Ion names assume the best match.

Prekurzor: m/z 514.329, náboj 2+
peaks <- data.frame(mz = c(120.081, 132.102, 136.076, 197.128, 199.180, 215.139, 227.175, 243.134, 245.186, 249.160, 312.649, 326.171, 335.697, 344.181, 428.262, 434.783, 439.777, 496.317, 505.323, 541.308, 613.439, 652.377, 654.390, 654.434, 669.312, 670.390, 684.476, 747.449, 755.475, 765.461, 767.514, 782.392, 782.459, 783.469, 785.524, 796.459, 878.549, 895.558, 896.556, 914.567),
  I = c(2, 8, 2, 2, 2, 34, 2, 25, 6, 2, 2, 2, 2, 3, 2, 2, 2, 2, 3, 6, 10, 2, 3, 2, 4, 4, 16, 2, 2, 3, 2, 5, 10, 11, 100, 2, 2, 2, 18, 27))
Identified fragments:
- 785.524: y7
- 215.139: a2
- 914.567: y8
- 243.134: b2
- 896.556: b8
- 684.476: y6
- 783.469: b7
- 613.439: y5
- 132.102: y1
- 245.186: y2
- 765.461: b7-H2O
- 344.181: b3
- 505.323: parent-H2O 2+
- 439.777: b8-H2O 2+
- 755.475: a7
- 326.171: b3-H2O
- 227.175: y2-H2O
- 878.549: b8-H2O
- 767.514: y7-H2O
Matches: {"LETALRVLL": "40%", "LETALRLVL": "35%"}
Measured neutral mass: 1026.643 Da

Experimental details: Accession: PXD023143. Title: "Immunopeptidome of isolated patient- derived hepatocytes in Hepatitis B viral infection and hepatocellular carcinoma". Organism of origin: Homo sapiens. Experimental condition: extract: HLA-I bound peptides (immunoprecipitation). Digestion protocol: none (no protease). Instrument: Orbitrap Fusion Lumos; fragmentation: HCD.